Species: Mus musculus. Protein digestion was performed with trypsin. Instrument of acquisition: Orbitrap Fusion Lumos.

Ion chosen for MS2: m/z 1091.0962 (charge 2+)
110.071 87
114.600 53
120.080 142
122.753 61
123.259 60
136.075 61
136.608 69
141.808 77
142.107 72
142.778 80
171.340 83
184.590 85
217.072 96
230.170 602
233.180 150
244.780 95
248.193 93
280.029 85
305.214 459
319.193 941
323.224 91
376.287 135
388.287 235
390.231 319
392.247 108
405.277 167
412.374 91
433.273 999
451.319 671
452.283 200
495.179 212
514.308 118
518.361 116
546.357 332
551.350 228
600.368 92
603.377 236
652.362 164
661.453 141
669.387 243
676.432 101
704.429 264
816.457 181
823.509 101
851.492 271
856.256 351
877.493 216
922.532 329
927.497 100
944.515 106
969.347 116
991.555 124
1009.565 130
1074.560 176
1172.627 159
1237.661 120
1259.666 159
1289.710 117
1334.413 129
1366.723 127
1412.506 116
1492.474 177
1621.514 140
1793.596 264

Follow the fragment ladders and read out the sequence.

Converting the precursor at m/z 1091.0962 (2+) to neutral mass gives 2180.178 Da.

y series read C-terminus first; origin at water plus a proton (19.018):
y1 451.319: +432.301 = K(+304.21)
y(n) 669.387: +218.068 = a gap consistent with A + M(+15.99), or M + S
y(n) 816.457: +147.070 = F
y(n) 944.515: +128.058 = Q
y(n) 1172.627: +228.112 = a gap consistent with D + L/I, or E + V, or M + P
y(n) 1259.666: +87.039 = S
Between the last y ion and the whole peptide (MH+): 921.52 = residues not identified by this step

b series, N-terminal end first, starting from the mass of a proton (1.007):
b1 433.273: +432.266 = Q with the terminal +304.21
b2 546.357: +113.084 = L/I
b3 603.377: +57.020 = G
b4 704.429: +101.052 = T
b5 851.492: +147.063 = F
b6 922.532: +71.040 = A
b7 1009.565: +87.033 = S

Together the steps give (+304.21)-QLGTFAS[228.112]QF[218.068]K(+304.21), with each open stretch written as its mass. L = Leu or Ile.

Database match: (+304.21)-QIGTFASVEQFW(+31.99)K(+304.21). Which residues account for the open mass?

228.112 = VE (calculated 228.111)
218.068 = W(+31.99) (calculated 218.069)
The whole peptide comes to 2180.176 Da, against 2180.178 measured.

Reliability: 90%
Assignments: b1 (433.273) | y1 (451.319) | tag ion (305.214) | b2 (546.357) | b6 (922.532) | b5 (851.492) | b4 (704.429) | y2 (669.387) | b3 (603.377) | y3 (816.457) | a1 (405.277) | y2-NH3 (652.362) | y6 (1172.627) | y7 (1259.666) | Imm-F (120.080) | b7 (1009.565) | b7-H2O (991.555) | a2 (518.361) | y4 (944.515) | a4 (676.432) | y4-NH3 (927.497)